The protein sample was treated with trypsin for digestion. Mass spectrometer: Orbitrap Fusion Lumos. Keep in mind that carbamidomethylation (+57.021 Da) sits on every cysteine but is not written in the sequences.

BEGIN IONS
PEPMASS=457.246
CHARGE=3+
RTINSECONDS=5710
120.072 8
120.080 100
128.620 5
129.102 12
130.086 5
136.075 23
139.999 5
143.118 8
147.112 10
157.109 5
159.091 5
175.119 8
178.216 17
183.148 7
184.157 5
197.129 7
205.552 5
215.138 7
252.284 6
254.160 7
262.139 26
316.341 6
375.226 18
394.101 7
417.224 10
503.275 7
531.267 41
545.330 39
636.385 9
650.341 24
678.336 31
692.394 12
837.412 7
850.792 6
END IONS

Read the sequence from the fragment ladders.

A neutral mass of 1368.716 Da follows from the precursor at m/z 457.246 with charge 3+.

y series (read from the C-terminus; start 19.018, water plus a proton):
y1 147.112: +128.094 = K
y2 262.139: +115.027 = D
y3 375.226: +113.087 = L/I
y5 545.330: +170.104 = a mass that would fit A + V, or G + L/I
y6 692.394: +147.064 = F
How far from the last y ion to MH+? 677.33 = a gap of unknown composition

b ladder from the N-terminus, baseline proton = 1.007:
b2 254.160: +253.153 = a mass that would fit P + R
b3 417.224: +163.064 = Y
b4 531.267: +114.043 = N
b5 678.336: +147.069 = F

Partial sequence: [253.153 Da]YNFF[170.104 Da]LDK. I and L are not distinguished.

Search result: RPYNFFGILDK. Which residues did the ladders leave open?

RP weighs 253.154, for the gap of 253.153.
GI weighs 170.106, for the gap of 170.104.
The whole peptide comes to 1368.719 Da, against 1368.716 measured.

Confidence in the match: 0.99
Annotated peaks:
- 120.080: Imm-F
- 129.102: y1-H2O
- 130.086: y1-NH3
- 136.075: Imm-Y
- 147.112: y1
- 254.160: b2
- 262.139: y2
- 375.226: y3
- 417.224: b3
- 503.275: a4
- 531.267: b4
- 545.330: y5
- 650.341: a5
- 678.336: b5
- 692.394: y6